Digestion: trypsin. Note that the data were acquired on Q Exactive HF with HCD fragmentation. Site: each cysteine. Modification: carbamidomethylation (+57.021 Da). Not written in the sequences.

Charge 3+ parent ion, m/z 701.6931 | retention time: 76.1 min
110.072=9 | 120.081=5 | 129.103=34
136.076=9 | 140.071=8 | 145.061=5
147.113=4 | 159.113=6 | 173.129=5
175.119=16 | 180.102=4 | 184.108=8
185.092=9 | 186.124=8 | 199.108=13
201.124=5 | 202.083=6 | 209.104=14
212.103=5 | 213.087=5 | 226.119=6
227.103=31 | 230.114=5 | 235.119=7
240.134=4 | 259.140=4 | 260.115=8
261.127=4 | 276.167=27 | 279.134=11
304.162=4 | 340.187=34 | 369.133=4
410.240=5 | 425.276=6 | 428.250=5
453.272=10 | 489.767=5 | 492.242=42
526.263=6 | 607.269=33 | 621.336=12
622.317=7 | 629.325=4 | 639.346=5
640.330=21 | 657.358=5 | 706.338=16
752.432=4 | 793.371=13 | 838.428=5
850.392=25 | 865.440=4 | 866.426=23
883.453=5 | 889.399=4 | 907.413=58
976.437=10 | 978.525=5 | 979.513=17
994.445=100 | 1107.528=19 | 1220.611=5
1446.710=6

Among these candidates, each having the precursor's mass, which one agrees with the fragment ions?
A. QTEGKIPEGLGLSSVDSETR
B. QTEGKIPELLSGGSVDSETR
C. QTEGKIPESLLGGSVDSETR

B, peptide QTEGKIPELLSGGSVDSETR. Totals of matched b and y ions: 11 for A, 15 for B and 13 for C.

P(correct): 0.99
Fragment assignments: 175.119 = y1, 276.167 = y2, 492.242 = y4, 607.269 = y5, 706.338 = y6, 793.371 = y7, 850.392 = y8, 907.413 = y9, 994.445 = y10, 1107.528 = y11, 1220.611 = y12, 1446.710 = y14, 230.114 = b2, 657.358 = b6, 883.453 = b8, 259.140 = y2-NH3, 889.399 = y9-H2O, 976.437 = y10-H2O, 212.103 = b2-H2O, 213.087 = b2-NH3, 526.263 = b5-H2O, 639.346 = b6-H2O, 640.330 = b6-NH3, 865.440 = b8-H2O, 866.426 = b8-NH3, 978.525 = b9-H2O, 979.513 = b9-NH3, 489.767 = b9-H2O 2+, 145.061 = int SG, 173.129 = int LS-CO, 186.124 = int GK, 199.108 = int PE-CO, 201.124 = int LS, 202.083 = int SGG, 227.103 = int PE, 340.187 = int IPE, 428.250 = int EGKI, 453.272 = int IPEL